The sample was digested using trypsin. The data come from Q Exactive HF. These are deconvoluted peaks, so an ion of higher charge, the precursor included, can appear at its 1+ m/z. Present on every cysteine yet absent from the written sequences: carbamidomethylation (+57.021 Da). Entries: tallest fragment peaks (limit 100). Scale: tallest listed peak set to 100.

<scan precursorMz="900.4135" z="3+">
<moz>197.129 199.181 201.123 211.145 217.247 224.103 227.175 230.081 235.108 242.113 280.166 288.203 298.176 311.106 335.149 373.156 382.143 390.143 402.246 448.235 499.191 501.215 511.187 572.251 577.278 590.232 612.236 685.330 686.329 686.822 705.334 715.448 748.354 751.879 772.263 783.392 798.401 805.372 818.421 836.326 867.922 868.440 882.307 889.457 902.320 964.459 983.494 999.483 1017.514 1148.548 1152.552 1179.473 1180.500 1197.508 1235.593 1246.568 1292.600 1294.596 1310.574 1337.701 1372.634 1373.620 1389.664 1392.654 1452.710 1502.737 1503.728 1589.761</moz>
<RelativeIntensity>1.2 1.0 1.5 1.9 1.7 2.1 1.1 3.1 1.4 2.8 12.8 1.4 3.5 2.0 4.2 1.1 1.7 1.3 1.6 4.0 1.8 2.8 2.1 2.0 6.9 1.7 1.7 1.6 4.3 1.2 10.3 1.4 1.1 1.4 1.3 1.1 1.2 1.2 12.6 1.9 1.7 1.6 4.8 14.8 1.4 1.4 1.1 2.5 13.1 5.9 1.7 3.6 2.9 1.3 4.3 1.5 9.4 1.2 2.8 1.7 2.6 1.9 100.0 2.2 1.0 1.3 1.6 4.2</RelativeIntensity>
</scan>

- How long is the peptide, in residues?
  Peptide length = 23 residues.

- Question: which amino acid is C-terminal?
  R (arginine).

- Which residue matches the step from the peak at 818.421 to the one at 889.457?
  Subtraction gives 71.036, which matches the residue mass of alanine (A) (71.037).

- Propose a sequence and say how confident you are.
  {"YM(+15.99)AETCQPLSLPGSMQALQELCR": "firm"}

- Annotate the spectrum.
  335.149 is y2 +CR, 448.235 is y3 +L, 577.278 is y4 +E, 705.334 is y5 +Q, 818.421 is y6 +L, 889.457 is y7 +A, 1017.514 is y8 +Q, 1148.548 is y9 +M, 1235.593 is y10 +S, 1292.600 is y11 +G, 1389.664 is y12 +P, 1502.737 is y13 +L, 751.879 is y13^2+, 1589.761 is y14 +S, 311.106 is b2 +YM(+15.99), 382.143 is b3 +A, 511.187 is b4 +E, 612.236 is b5 +T, 772.263 is b6 +C, 1197.508 is b10, 1310.574 is b11 +L, 1372.634 is y12-NH3, 686.329 is y12-H2O^2+, 686.822 is y12-NH3^2+, 836.326 is b7-CH4SO, 882.307 is b7-H2O, 1179.473 is b10-H2O, 201.123 is internal LS, 211.145 is internal PL, 224.103 is internal PGS-H2O, 242.113 is internal PGS, 280.166 is internal PLS-H2O, 298.176 is internal PLS, 373.156 is internal PGSM, 390.143 is internal TCQ, 501.215 is internal PGSMQ, 572.251 is internal PGSMQA, 1503.728 is y13 iso1

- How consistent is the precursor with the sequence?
  From the calculated m/z, 900.4147, an error of -1.3 ppm follows.